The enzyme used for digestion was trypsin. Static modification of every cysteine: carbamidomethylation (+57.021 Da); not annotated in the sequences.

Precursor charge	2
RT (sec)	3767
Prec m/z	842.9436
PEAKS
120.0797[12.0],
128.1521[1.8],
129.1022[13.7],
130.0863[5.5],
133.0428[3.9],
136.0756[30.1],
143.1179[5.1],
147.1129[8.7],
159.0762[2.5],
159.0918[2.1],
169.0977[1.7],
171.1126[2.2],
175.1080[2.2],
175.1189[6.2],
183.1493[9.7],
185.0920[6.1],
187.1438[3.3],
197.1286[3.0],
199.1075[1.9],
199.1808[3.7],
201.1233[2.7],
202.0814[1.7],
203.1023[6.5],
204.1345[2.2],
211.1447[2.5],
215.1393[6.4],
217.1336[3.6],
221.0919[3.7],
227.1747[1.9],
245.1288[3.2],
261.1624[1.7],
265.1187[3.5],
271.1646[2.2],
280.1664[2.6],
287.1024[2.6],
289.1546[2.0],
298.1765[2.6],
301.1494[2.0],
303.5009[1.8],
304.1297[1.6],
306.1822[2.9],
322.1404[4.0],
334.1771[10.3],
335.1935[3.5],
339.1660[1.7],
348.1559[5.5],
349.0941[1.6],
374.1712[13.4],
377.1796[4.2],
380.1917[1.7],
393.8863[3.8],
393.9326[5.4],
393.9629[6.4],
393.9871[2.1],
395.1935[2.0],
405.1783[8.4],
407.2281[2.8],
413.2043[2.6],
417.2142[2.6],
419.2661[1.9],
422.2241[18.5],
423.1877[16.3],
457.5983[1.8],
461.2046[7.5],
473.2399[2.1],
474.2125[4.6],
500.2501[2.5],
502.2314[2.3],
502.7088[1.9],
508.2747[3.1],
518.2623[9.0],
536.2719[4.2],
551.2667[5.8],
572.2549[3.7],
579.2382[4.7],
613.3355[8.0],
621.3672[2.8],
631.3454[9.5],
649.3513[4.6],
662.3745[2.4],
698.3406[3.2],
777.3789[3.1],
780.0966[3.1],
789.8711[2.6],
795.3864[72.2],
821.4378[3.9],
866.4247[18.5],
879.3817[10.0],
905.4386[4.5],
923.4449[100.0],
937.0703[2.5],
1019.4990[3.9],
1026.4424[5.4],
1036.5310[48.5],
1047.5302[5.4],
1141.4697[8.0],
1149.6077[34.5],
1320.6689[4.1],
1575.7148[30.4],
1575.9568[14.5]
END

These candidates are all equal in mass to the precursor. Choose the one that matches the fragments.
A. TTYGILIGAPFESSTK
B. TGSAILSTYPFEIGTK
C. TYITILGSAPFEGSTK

Which one? A, TTYGILIGAPFESSTK. b and y ions matched: 14 for A, 2 for B and 4 for C.

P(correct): 0.99
Peaks accounted for: 120.0797 (Imm-F) | 129.1022 (y1-H2O) | 130.0863 (y1-NH3) | 136.0756 (Imm-Y) | 143.1179 (internal GI-CO) | 147.1129 (y1) | 169.0977 (internal AP) | 171.1126 (internal GI) | 175.1080 (a2) | 185.0920 (b2-H2O) | 199.1808 (internal IL-CO) | 203.1023 (b2) | 217.1336 (internal PF-CO) | 221.0919 (internal YG) | 227.1747 (internal IL) | 245.1288 (internal PF) | 265.1187 (internal TY) | 304.1297 (internal TYG-H2O) | 322.1404 (internal TYG) | 334.1771 (internal YGI) | 335.1935 (y3) | 348.1559 (b3-H2O) | 374.1712 (internal PFE) | 395.1935 (a4) | 405.1783 (b4-H2O) | 422.2241 (y4) | 423.1877 (b4) | 461.2046 (internal PFES) | 508.2747 (a5) | 518.2623 (b5-H2O) | 536.2719 (b5) | 551.2667 (y5) | 631.3454 (b6-H2O) | 649.3513 (b6) | 698.3406 (y6) | 777.3789 (y7-H2O) | 795.3864 (y7) | 866.4247 (y8) | 905.4386 (y9-H2O) | 923.4449 (y9) | 1019.4990 (y10-NH3) | 1036.5310 (y10) | 1149.6077 (y11)